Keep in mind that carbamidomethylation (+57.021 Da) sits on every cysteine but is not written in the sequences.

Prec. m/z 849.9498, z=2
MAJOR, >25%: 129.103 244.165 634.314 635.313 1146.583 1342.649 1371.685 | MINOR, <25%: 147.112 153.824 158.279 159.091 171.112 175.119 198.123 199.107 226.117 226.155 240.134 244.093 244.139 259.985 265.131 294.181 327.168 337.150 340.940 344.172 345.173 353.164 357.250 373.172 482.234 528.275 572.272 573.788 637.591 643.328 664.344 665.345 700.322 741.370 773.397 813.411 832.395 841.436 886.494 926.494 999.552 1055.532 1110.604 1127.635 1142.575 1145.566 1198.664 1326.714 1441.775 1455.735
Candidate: KEDQAQLIESAELPK
How sure: 99%
Calculated monoisotopic mass: 1697.8836 Da | Precursor mass error: +0.9 ppm | Share of listed intensity explained: 44% | Bonds covered: 12 of 14 | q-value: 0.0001 | Source protein: 28S ribosomal protein S7, mitochondrial (LOC113492151, A0A7E5VAI8) | Residues the ladder does not order: K1-E2, A11-E12
Peak assignments: y1-H2O at 129.103; y1 at 147.112; y2-H2O at 226.155; b2-H2O at 240.134; y2 at 244.165; a3 at 345.173; y3 at 357.250; b3 at 373.172; b9 2+ at 528.275; b5 at 572.272; b6 at 700.322; y7 at 773.397; b7 at 813.411; precursor-NH3 2+ at 841.436; y8 at 886.494; b8 at 926.494; b9 at 1055.532; y10-NH3 at 1110.604; y10 at 1127.635; b10 at 1142.575; y11 at 1198.664; y12 at 1326.714; b12 at 1342.649; y13 at 1441.775; b13 at 1455.735

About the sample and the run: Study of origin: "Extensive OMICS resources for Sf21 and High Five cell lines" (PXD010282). The study covers Spodoptera frugiperda and Trichoplusia ni. Recorded for this sample: strain: High Five; material: cells; extract: tryptic peptides, high pH reversed-phase prefractionated; method: MaxQuant Andromeda peak list, HCD FTMS. Cleaved with trypsin. The software merged each recognised isotope cluster into one peak at charge 1.